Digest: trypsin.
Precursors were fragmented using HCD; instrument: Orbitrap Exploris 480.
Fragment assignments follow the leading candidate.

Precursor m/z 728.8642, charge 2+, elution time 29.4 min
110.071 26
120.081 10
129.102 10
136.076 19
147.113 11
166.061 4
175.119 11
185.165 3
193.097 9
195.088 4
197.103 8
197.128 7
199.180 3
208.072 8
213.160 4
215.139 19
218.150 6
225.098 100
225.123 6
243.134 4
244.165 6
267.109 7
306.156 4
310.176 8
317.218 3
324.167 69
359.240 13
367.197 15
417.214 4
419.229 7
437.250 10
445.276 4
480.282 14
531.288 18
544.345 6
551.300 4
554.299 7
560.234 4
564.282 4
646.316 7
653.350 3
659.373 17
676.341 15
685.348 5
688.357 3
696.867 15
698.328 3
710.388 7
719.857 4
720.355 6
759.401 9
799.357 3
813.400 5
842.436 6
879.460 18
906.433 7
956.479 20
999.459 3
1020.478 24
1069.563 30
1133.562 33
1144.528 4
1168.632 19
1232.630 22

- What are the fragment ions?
  y1: 175.12
y3: 359.24
y5: 531.29
y6: 646.32
y7: 759.40
y8: 906.43
y9: 1020.48
y10: 1133.56
y11: 1232.63
y12++: 685.35
b2: 225.10
b3: 324.17
b4: 437.25
b6: 698.33
y8-CH4SO: 842.44
y9-CH4SO: 956.48
y10-CH4SO: 1069.56
y11-CH4SO: 1168.63
y12-CH4SO++: 653.35
y12-H2O++: 676.34
b3-H2O: 306.16
a2: 197.10
p-CH4SO++: 696.87
p-H2O++: 719.86
p-NH3++: 720.36
internal-VI-CO: 185.17
internal-VI: 213.16
imm. H: 110.07

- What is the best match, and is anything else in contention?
  SHVINM(ox)LDGDALR, very strong

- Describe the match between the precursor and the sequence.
  A theoretical m/z of 728.8643 puts the error at -0.1 ppm.

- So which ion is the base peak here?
  The ion observed at m/z 225.098 is b2. It represents the first 2 residues (SH), charge 1+.

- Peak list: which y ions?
  y1, y3, y5, y6, y7, y8, y9, y10, y11 and y12.